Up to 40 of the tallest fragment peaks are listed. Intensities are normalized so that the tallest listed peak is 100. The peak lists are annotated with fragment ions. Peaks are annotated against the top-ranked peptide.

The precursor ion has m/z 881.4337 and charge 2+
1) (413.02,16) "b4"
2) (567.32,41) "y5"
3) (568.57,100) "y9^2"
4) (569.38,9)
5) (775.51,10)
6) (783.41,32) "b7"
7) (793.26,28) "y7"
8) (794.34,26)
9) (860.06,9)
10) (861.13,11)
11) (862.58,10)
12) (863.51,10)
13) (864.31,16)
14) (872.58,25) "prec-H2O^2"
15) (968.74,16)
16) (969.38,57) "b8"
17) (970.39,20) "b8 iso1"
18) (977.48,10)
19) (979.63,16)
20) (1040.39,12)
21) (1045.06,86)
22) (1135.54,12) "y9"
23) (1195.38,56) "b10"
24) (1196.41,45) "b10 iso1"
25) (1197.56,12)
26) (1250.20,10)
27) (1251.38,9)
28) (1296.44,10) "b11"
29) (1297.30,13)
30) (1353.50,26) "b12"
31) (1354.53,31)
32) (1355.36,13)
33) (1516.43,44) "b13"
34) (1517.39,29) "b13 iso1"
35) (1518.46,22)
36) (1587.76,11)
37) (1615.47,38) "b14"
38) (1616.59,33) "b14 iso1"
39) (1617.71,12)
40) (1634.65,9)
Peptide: [-17.0265]-QVAMVDRWPETGYVK
Match probability: 99%
Modified residues: cyclisation to pyroglutamate on the N-terminus | Calculated mass: 1760.8556 Da | Precursor mass error: -1.6 ppm | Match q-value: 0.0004 | Species: Mus musculus | Measured neutral mass: 1760.853 Da | Residues whose order the peaks leave open: Q1-M4, V5-D6, P9-E10

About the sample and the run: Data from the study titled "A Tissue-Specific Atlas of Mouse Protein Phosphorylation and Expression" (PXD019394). The origin of the sample is Mus musculus. Tissue protein extracts separated by SDS-PAGE (65 µg), gel slices digested in-gel with trypsin; phosphopeptides enriched by SCX fractionation and IMAC; LC-MS/MS on LTQ-Velos-Orbitrap. Conditions of this sample: run type: fraction series; material: testis; extract: phosphopeptides, SCX-IMAC enrichment; fraction: 11. The proteins underwent trypsin digestion. How were the ions fragmented? By CID. Fragment m/z values are accurate only to about 0.5.